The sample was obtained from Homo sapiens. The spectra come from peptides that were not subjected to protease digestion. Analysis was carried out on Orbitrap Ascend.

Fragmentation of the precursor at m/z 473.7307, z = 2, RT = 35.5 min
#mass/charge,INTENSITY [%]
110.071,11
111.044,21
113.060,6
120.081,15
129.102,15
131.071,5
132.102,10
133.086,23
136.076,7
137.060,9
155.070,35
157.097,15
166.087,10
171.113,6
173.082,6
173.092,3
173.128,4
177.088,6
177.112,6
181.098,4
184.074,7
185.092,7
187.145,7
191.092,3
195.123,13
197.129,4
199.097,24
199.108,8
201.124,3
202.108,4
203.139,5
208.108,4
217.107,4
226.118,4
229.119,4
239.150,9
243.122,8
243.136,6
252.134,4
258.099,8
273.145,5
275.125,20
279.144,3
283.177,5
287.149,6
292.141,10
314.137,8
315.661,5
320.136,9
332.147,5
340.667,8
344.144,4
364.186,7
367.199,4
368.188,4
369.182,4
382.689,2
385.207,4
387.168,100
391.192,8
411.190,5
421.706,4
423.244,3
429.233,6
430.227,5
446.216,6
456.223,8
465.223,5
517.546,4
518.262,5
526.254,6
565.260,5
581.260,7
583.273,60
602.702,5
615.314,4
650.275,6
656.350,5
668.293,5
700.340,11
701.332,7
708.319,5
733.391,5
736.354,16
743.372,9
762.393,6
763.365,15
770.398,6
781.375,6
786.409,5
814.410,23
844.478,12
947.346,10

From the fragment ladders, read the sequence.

Neutral mass 945.447 Da (precursor m/z 473.7307, 2+).

From a start of water plus a proton (19.018), the y ions read from the C-terminal end:
y1 166.087: +147.069 = F
y3 364.186: +198.099 = maybe P + T; order not shown
y5 518.262: +154.076 = maybe G + P; order not shown
y6 615.314: +97.052 = P
Step from the final y ion to the whole peptide (MH+): 331.14 = a stretch of undetermined residues

From a start of one proton (1.007), the b ions read from the N-terminal end:
b2 275.125: +274.118 = a gap consistent with H + H
b3 332.147: +57.022 = G
b5 526.254: +194.107 = a gap consistent with P + P
b6 583.273: +57.019 = G
b8 781.375: +198.102 = maybe P + T; order not shown
From the last b ion up to MH+ less water: 147.07 = F

Between the cleavages of b 526.254 and y 518.262, by the precursor mass: 97.05 = P

These steps get as far as [274.118]GPPG[198.102]F, leaving the gaps open.

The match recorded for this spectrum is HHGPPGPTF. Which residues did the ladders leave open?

HH accounts for the 274.118 gap (calc. 274.118).
PT accounts for the 198.102 gap (calc. 198.100).
The whole peptide comes to 945.446 Da, against 945.447 measured.

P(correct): 0.99
Fragment assignments:
* 166.087 = y1
* 364.186 = y3
* 518.262 = y5
* 615.314 = y6
* 275.125 = b2
* 332.147 = b3
* 526.254 = b5
* 583.273 = b6
* 292.141 = b6 2+
* 340.667 = b7 2+
* 781.375 = b8
* 391.192 = b8 2+
* 314.137 = b3-H2O
* 411.190 = b4-H2O
* 565.260 = b6-H2O
* 763.365 = b8-H2O
* 465.223 = precursor-NH3 2+
* 252.134 = internal GPP
* 110.071 = immonium H
* 120.081 = immonium F